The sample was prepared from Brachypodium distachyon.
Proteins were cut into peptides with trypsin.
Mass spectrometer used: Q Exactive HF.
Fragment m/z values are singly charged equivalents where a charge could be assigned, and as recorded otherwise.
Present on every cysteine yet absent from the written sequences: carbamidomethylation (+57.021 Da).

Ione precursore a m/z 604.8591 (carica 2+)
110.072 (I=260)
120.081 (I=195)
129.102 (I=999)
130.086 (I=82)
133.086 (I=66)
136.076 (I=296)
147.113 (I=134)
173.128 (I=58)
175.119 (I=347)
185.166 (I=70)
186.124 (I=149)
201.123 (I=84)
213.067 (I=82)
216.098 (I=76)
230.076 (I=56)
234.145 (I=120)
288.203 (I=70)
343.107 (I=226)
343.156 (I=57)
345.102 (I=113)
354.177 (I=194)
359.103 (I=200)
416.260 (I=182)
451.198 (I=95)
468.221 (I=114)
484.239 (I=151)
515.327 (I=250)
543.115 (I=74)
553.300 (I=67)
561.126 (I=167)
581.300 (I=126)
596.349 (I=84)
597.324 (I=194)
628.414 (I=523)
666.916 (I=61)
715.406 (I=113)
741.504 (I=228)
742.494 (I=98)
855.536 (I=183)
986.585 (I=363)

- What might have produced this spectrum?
    (-17.03)-QGGKNILVQLR | 0.99

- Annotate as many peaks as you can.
  175.119 is y1; 288.203 is y2; 416.260 is y3; 515.327 is y4; 628.414 is y5; 741.504 is y6; 855.536 is y7; 354.177 is b4; 468.221 is b5; 581.300 is b6; 451.198 is b5-NH3; 596.349 is prec-NH3++

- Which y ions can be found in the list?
  y1, y2, y3, y4, y5, y6 and y7.

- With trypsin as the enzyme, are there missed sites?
  1, namely after K4.

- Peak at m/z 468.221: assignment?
  m/z: 468.221 | Ion: b5 | Description: the first 5 residues (QGGKN), charge 1+